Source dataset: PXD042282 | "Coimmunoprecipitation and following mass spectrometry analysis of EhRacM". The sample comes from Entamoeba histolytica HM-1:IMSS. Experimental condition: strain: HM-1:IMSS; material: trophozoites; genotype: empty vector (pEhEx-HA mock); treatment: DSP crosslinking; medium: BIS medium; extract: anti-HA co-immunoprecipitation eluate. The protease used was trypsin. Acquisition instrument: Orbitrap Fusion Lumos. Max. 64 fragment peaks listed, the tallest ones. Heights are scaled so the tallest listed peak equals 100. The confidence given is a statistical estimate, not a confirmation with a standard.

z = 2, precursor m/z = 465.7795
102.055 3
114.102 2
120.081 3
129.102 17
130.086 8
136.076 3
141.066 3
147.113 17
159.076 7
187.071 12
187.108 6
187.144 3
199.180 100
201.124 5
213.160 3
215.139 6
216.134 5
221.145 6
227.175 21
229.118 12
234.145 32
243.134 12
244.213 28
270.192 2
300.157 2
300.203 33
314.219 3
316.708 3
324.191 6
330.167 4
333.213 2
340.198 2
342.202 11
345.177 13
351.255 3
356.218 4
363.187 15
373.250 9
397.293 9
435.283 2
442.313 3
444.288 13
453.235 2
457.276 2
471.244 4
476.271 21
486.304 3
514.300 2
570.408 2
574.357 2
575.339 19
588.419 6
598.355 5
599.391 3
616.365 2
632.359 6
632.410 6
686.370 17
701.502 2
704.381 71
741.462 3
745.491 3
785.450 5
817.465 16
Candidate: LIEVLESK
Confidence: 99%
Mods: none | Monoisotopic mass: 929.5433 Da | Mass error: +1.2 ppm | Protein match: phosphoglycerate mutase (2,3-diphosphoglycerate-independent) (EHI_050940, C4LTW4) | Protein's organism: Entamoeba histolytica | Stretches of unproven order: none
Peaks accounted for:
imm. E: 102.055
y1-H2O: 129.102
y1-NH3: 130.086
y1: 147.113
a2: 199.180
EV-CO internal: 201.124
VL internal: 213.160
IE-CO internal: 215.139
y2-H2O: 216.134
b2: 227.175
EV internal: 229.118
y2: 234.145
IE internal: 243.134
IEV-H2O internal: 324.191
LES internal: 330.167
IEV internal: 342.202
y3-H2O: 345.177
b3: 356.218
y3: 363.187
EVLE internal: 471.244
y4: 476.271
y5: 575.339
y6-H2O: 686.370
y6: 704.381
y7: 817.465